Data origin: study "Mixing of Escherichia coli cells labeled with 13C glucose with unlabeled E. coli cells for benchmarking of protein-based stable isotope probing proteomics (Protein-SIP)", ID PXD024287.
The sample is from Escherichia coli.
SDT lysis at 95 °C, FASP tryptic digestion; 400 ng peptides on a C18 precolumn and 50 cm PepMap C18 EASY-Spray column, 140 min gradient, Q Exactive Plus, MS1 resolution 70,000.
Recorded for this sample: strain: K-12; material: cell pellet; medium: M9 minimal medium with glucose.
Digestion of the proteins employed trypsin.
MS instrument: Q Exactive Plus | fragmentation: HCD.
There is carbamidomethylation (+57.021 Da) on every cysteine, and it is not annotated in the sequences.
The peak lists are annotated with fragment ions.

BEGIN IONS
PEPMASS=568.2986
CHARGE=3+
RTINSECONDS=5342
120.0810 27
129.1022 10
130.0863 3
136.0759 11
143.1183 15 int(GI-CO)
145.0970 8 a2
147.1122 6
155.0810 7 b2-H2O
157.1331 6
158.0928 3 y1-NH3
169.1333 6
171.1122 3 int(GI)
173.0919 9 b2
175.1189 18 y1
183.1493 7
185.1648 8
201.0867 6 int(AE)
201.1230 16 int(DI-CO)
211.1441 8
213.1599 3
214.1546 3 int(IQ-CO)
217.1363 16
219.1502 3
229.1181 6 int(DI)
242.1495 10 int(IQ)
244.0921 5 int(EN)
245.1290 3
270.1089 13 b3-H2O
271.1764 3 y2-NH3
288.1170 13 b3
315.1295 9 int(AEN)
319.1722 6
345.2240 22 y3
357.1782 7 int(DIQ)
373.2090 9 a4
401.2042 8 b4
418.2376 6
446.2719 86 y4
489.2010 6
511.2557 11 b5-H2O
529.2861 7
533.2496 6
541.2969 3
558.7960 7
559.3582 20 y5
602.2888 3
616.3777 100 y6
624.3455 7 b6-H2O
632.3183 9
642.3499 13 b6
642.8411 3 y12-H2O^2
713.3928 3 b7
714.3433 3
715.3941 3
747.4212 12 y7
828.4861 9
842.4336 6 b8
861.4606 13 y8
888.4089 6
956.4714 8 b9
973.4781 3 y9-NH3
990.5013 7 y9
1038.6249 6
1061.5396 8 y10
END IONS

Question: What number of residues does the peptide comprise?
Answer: 16 residues in total.

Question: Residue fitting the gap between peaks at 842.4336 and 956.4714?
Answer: A gap of 114.0378 fits asparagine (N), residue mass 114.0429.

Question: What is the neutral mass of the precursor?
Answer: Taking the proton mass 1.00728 off the m/z and then multiplying by 3 gives 1701.874 Da.

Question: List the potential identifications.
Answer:
1. ATDIQLAENMGITGLR [0.99]

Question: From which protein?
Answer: Histidine biosynthesis bifunctional protein HisB (hisB, P06987), residues 132 to 147.

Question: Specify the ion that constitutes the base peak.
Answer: The identity of the m/z 616.3777 peak is y6: the last 6 residues (GITGLR), charge 1+.

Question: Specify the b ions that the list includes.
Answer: b2, b3, b4, b6, b7, b8 and b9.